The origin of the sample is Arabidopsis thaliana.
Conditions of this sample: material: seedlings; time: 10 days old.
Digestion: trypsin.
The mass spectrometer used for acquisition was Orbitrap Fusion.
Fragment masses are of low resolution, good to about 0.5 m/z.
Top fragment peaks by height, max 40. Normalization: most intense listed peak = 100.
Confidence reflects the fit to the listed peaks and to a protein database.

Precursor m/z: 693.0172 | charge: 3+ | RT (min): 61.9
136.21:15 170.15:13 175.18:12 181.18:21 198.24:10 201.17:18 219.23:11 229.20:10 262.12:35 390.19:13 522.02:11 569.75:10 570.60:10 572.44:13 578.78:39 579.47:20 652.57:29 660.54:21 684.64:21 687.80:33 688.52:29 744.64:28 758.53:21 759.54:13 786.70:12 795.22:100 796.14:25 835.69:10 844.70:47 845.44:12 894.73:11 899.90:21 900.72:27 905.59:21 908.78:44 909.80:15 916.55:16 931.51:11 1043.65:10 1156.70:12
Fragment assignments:
175.18 → y1
262.12 → b2
390.19 → b3
522.02 → y9(2+)
572.44 → y5
578.78 → y10(2+)
652.57 → y11(2+)
660.54 → b11(2+)
744.64 → y13(2+) or b13-18(2+)
758.53 → y7
759.54 → y7 isotope
795.22 → y14(2+)
835.69 → y15-18(2+)
844.70 → y15(2+)
905.59 → y8
908.78 → y16(2+)
1156.70 → y10
Call: NM(+15.99)QVTIAFNHFGEGLVQR (secure, 99%)
Modified residues: oxidation on M2 | Elemental formula: C91H141N27O27S | Calculated mass: 2076.0211 Da | Precursor error: +4.2 ppm | Explained intensity: 55% | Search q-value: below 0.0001 | Observed mass: 2076.030 Da